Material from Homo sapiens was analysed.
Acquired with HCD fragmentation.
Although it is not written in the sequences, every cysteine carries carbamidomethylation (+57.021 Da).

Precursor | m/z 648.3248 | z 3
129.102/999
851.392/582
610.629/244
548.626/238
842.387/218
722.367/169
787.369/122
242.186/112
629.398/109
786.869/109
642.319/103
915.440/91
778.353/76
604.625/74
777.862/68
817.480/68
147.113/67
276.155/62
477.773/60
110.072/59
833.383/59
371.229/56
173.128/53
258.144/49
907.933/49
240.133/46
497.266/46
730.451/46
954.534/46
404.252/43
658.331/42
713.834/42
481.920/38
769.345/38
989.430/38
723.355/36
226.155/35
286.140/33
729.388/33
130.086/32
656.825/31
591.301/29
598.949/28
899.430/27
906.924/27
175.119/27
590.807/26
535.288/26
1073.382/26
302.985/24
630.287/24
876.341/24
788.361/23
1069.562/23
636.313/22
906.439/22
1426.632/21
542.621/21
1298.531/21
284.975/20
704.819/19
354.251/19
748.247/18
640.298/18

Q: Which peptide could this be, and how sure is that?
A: IKEEMNEDHSTPKKEK, firm, 99%

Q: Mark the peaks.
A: 110.072 (imm(H)), 129.102 (y1-H2O+), 130.086 (y1-NH3+), 147.113 (y1+), 226.155 (int(PK)), 242.186 (b2+), 258.144 (y2-H2O+), 276.155 (y2+), 286.140 (int(STP)), 354.251 (int(PKK)), 371.229 (b3+), 404.252 (y3+), 477.773 (y8++), 535.288 (y9++), 590.807 (y10-H2O++), 591.301 (y10-NH3++), 610.629 (y15+++), 629.398 (y5+), 642.319 (parent-H2O+++), 656.825 (y11++), 713.834 (y12-NH3++), 730.451 (y6+), 777.862 (y13-H2O++), 778.353 (y13-NH3++), 786.869 (y13++), 787.369 (y13++ iso1), 817.480 (y7+), 842.387 (y14-H2O++), 851.392 (y14++), 906.439 (y15-H2O++), 906.924 (y15-NH3++), 915.440 (y15++), 954.534 (y8+), 989.430 (b8+), 1069.562 (y9+)